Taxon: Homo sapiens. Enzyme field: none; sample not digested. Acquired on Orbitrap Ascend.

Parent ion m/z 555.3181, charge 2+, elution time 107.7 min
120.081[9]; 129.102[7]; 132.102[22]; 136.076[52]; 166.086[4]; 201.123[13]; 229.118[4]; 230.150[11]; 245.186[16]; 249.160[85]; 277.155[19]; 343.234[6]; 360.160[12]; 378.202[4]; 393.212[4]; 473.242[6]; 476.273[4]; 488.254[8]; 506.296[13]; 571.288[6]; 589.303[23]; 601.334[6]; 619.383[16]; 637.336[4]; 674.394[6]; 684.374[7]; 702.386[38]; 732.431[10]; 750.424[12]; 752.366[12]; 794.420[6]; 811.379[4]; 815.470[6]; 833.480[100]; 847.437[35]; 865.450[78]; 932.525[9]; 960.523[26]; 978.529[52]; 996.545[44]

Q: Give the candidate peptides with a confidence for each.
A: IYTKIMDLI - 0.99

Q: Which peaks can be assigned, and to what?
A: 833.480 = y7, 249.160 = a2, 865.450 = b7, 978.529 = b8, 136.076 = Y immonium, 996.545 = y8, 847.437 = b7-H2O, 960.523 = b8-H2O, 132.102 = y1, 277.155 = b2, 245.186 = y2, 619.383 = b5, 201.123 = internal-DL-CO, 506.296 = b4, 360.160 = internal-IMD, 750.424 = b6, 230.150 = internal-TK, 732.431 = y6, 488.254 = internal-KIMD, 343.234 = internal-TKI, 473.242 = y4-H2O, 815.470 = y7-H2O, 378.202 = b3, 229.118 = internal-DL, 393.212 = internal-YTK

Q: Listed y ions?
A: y1, y2, y6, y7 and y8.